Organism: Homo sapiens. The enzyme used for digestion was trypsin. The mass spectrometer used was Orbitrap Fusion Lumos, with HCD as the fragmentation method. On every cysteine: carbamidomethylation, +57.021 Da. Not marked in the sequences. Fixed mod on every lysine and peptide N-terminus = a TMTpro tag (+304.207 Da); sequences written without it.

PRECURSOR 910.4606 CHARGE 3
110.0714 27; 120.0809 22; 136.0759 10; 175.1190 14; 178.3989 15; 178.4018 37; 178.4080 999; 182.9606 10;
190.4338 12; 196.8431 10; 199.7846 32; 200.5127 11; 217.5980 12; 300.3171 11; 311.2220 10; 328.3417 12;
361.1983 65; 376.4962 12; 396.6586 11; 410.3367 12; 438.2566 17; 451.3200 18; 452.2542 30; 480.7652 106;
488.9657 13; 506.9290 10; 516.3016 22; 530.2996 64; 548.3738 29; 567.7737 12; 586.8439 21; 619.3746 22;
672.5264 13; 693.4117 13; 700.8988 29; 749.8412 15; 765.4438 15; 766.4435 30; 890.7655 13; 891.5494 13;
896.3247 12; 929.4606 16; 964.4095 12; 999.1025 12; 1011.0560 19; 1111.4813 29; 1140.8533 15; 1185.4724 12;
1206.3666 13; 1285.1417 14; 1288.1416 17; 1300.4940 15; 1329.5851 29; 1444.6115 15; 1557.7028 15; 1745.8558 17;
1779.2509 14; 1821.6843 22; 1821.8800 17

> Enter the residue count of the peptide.
The peptide has 21 residues.

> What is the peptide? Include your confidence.
NVTFHGVLLDAFFNESSADWR [almost certain, 99%]

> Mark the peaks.
110.0714 immonium H | 120.0809 immonium F | 175.1190 y1 | 361.1983 y2 | 452.2542 b5 2+ | 480.7652 b6 2+ | 530.2996 b7 2+ | 586.8439 b8 2+ | 619.3746 b3 | 700.8988 b10 2+ | 766.4435 b4 | 964.4095 y8 | 1111.4813 y9 | 1329.5851 y11 | 1444.6115 y12 | 1557.7028 y13

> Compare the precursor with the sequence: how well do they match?
By calculation the m/z is 910.4596, which means an error of +1.1 ppm.

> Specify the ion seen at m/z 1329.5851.
m/z 1329.5851 = y11; the last 11 residues (AFFNESSADWR), charge 1+.

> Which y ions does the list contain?
y1, y2, y8, y9, y11, y12 and y13.